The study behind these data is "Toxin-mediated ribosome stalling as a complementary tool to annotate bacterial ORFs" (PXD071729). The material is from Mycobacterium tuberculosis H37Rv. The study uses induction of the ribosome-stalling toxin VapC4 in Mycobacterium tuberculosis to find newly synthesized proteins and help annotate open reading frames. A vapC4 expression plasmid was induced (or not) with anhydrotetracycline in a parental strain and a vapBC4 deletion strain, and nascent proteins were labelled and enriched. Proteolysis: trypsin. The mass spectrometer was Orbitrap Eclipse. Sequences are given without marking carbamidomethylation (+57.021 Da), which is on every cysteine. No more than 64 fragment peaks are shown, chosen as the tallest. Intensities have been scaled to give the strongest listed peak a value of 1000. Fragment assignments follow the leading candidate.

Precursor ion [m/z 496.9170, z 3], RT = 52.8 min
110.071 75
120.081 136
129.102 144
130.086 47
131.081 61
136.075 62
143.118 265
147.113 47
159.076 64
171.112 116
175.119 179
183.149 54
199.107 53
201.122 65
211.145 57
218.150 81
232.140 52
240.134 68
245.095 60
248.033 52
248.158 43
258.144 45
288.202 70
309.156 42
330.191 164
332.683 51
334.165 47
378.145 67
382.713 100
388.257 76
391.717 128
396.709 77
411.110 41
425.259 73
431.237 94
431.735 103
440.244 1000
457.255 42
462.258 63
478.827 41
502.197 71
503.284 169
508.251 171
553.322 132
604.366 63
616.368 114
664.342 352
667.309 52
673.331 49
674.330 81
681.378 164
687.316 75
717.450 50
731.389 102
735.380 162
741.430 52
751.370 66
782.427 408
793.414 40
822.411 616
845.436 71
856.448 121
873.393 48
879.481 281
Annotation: 147.11 is y1 +K | 218.15 is y2 +A | 388.26 is y4 +GL | 503.28 is y5 +D | 616.37 is y6 +L | 731.39 is y7 +D | 687.32 is b7 | 129.10 is y1-H2O | 130.09 is y1-NH3 | 201.12 is y2-NH3
Proposed peptides: {"GKPM[Oxidation]AADADLDGLAK": "probable, 90%"}
Mods: oxidation on M4
Mass error: +0.1 ppm
Backbone bonds with an ion: 7 of 14
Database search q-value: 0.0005
Taxon: Mycobacterium tuberculosis
Measured neutral mass: 1487.729 Da
Likely also present: AVSAGVFEGR/2 at m/z 496.76, with 171.11 is b2 | 175.12 is y1 | 232.14 is y2 | 258.14 is b3 | 508.25 is y4 | 664.34 is y6 | 735.38 is y7 | 822.41 is y8